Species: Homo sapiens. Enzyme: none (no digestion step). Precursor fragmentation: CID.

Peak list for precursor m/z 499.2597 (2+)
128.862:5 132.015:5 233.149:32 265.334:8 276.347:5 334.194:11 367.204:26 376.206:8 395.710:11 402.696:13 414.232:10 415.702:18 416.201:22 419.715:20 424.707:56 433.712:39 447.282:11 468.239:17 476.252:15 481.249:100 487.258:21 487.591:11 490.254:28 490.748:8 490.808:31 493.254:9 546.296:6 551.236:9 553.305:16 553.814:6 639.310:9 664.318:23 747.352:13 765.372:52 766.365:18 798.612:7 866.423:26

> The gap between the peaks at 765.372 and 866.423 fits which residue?
Between the peaks lies a gap of 101.051, matching threonine (T), for which the residue mass is 101.048.

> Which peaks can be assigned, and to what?
y2 +TI 233.149
y3 +T 334.194
y4 +L 447.282
b5 551.236
b6 +L 664.318
b7 +T 765.372
b8 +T 866.423
b8^2 433.712
y7-18^2 376.206
b7-18 747.352
b8-18^2 424.707
p-18^2 490.254
p-17^2 490.748

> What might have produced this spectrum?
MPHGQLTTI
Reliability: 0.95
Other candidates: n/a

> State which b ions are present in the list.
b5, b6, b7 and b8.

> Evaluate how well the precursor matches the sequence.
The expected m/z is 499.2604, making the error -1.4 ppm.